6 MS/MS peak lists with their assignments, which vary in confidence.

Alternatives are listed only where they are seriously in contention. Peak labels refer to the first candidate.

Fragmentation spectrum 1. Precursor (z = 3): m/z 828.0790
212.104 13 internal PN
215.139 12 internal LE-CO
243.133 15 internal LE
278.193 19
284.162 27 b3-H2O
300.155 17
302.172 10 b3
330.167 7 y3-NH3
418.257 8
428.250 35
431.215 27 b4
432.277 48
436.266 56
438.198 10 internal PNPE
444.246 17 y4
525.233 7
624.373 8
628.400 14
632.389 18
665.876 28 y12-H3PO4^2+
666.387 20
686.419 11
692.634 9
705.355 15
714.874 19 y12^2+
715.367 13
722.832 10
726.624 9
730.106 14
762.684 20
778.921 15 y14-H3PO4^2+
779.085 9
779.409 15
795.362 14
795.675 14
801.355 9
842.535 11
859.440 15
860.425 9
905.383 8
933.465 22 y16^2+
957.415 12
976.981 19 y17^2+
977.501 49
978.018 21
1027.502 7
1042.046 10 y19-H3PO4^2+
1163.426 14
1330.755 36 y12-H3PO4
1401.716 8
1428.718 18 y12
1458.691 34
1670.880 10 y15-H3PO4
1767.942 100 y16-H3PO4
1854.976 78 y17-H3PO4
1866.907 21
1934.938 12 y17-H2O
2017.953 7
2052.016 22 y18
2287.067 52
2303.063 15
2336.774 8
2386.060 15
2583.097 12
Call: TSLEVSPNPEPPEKPVRT[Phospho]PEAK - 90%

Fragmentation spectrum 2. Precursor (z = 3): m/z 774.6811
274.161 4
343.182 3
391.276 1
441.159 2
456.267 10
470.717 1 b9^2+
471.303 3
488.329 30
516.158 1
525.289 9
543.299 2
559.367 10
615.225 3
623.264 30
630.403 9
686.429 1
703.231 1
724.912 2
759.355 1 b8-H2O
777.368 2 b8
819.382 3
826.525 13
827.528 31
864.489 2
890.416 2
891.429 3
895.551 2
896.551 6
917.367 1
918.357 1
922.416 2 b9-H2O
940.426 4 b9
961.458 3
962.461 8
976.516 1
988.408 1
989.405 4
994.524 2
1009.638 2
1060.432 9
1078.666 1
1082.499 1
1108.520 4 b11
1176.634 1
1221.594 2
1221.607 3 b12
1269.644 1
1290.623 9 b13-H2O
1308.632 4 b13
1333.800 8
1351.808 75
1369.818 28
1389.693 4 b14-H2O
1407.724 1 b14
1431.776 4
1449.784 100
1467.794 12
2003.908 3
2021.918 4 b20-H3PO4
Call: HSASVGHTYPAISVVS[Phospho]TDDDLA - 70%; alternatively HSASVGHTYPAISVVST[Phospho]DDDLA - 20%

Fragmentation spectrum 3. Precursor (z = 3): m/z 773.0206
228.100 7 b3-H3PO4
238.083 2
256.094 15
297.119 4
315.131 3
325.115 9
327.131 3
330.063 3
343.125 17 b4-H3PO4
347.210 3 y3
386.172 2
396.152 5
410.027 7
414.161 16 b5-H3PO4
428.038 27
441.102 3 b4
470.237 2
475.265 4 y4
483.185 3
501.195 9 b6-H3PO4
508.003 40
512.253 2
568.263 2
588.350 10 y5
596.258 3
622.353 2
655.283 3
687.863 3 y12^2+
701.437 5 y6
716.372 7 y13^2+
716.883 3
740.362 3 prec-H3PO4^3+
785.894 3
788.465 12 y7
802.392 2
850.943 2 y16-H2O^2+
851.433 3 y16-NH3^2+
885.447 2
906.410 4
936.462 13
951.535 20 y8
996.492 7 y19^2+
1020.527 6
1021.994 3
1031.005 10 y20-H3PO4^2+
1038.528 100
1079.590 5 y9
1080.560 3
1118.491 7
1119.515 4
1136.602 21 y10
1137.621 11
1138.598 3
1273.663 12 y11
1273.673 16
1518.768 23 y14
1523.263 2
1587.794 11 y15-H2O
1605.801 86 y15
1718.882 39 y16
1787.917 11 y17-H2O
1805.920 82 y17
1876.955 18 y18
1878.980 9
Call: SAS[Phospho]DASISSGTHGQYSILQTAR - 85%; alternatively S[Phospho]ASDASISSGTHGQYSILQTAR - 15%

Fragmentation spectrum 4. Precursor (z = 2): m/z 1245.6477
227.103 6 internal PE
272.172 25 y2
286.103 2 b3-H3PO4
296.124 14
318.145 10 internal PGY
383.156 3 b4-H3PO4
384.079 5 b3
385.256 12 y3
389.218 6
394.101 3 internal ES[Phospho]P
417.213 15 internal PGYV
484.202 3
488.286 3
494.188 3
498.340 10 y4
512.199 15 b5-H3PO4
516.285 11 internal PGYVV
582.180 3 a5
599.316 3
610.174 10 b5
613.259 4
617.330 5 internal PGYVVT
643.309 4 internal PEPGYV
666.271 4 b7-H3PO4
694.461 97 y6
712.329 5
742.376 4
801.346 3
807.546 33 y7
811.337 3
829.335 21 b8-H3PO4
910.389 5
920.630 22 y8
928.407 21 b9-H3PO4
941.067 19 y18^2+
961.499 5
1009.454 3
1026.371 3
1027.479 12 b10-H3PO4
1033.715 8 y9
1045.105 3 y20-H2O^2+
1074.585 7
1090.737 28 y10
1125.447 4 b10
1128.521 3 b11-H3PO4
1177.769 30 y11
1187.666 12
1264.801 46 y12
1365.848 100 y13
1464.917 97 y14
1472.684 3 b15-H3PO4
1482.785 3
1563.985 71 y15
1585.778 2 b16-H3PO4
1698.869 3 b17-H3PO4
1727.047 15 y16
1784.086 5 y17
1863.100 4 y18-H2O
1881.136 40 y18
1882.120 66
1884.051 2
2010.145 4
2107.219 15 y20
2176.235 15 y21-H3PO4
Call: SES[Phospho]PEPGYVVTSSGLLLPVLLPR - 75%; alternatively S[Phospho]ESPEPGYVVTSSGLLLPVLLPR - 20%

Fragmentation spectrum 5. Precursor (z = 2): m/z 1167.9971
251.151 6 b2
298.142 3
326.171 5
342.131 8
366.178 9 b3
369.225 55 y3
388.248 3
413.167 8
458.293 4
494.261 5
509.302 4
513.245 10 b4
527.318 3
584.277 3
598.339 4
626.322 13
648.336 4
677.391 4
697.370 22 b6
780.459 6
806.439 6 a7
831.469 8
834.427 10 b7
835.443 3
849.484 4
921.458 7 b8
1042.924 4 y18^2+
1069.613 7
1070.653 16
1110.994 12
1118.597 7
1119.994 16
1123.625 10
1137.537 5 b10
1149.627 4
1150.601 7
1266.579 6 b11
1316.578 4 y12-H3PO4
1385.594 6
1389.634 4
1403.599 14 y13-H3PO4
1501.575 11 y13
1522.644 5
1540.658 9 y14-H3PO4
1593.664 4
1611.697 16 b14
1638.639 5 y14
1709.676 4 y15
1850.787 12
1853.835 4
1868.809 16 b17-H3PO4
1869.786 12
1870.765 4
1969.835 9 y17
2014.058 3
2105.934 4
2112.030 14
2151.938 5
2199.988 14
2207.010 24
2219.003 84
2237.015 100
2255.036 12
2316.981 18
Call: LHDFLAHSSEESEETSS[Phospho]PPR - 85%; alternatively LHDFLAHSSEES[Phospho]EETSSPPR - 5%

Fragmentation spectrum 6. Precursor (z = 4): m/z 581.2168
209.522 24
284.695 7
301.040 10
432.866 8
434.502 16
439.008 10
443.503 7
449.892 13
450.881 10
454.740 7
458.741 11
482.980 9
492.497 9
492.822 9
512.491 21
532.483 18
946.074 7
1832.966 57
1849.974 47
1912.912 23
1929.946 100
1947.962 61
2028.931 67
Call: unidentified

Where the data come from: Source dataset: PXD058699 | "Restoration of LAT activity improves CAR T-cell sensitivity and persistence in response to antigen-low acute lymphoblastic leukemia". The sample is from Homo sapiens. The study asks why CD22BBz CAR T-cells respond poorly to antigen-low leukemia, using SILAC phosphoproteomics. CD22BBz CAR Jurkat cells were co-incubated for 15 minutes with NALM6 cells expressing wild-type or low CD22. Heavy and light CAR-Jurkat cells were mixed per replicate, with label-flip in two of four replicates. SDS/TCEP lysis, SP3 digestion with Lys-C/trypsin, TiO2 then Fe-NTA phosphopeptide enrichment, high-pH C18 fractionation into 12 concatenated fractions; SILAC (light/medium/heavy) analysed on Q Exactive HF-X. Peptides were produced with trypsin as the protease. Spectrometer: Q Exactive HF-X. The software merged each recognised isotope cluster into one peak at charge 1.